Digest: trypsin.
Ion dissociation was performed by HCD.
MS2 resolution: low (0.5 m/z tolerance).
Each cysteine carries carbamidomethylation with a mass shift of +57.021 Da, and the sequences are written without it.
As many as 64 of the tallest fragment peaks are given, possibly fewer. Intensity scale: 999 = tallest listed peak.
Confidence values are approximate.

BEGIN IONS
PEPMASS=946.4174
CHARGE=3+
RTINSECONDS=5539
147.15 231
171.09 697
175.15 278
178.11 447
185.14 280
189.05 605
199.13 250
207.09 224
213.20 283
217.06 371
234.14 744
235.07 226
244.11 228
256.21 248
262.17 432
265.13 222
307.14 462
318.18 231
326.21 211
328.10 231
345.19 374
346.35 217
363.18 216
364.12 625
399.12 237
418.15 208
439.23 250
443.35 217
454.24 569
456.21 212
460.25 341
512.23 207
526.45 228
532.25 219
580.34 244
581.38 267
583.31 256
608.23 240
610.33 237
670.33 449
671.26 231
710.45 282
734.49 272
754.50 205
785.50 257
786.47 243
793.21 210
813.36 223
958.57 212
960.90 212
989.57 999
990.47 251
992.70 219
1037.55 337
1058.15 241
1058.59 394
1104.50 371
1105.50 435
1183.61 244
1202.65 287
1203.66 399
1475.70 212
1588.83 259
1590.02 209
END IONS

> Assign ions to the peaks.
- y1 +K, 147.15
- y2 +C, 307.14
- y3 +F, 454.24
- y4 +E, 583.31
- y5 +S, 670.33
- y6 +D, 785.50
- y8 +GF, 989.57
- y9 +D, 1104.50
- y10 +V, 1203.66
- y13 +NSA, 1475.70
- y14 +L, 1588.83
- b2 +CT, 262.17
- b3 +T, 363.18
- b2-H2O, 244.11
- b3-H2O, 345.19
- b4-H2O, 460.25
- b22-H2O++, 1183.61
- a2, 234.14
- y5 13C, 671.26
- y8 13C, 990.47
- y14 13C, 1590.02

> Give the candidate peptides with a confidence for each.
CTTDFVSLTSHLNSAVDGFDSEFCK (99%)

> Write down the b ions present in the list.
b2 and b3.

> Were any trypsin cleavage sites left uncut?
Missed cleavages: none.

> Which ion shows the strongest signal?
The m/z 989.57 peak is y8, meaning the last 8 residues (GFDSEFCK), charge 1+.